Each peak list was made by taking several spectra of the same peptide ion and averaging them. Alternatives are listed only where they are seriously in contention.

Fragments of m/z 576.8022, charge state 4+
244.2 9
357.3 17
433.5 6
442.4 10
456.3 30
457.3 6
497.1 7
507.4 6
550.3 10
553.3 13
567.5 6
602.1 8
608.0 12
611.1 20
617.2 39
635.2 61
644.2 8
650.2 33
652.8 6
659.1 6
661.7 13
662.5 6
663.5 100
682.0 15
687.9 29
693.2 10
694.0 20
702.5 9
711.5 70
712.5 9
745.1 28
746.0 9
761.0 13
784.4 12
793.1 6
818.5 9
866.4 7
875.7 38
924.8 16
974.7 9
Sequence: DNKESYHFLSTVVDNVVLPK
Estimated probability: 99%
Formula: C104H162N26O33 | Monoisotopic mass: 2303.1798 Da | Cleavages seen: 8 of 19 | Organism: Rattus norvegicus
Assignments:
244.2,y2
357.3,y3
442.4,y8^2
456.3,y4
457.3,y4 isotope
611.1,b10^2 or b16-18^3
617.2,b16^3
650.2,b17^3
652.8,b11-18^2
661.7,b11^2
687.9,b18^3
702.5,b12-18^2
711.5,b12^2
761.0,b13^2
784.4,y7
818.5,b14^2
875.7,b15^2
924.8,b16^2
974.7,b17^2

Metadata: Sample: Rattus norvegicus. Ions fragmented via CID. Expect fragment mass errors of up to 0.5 m/z.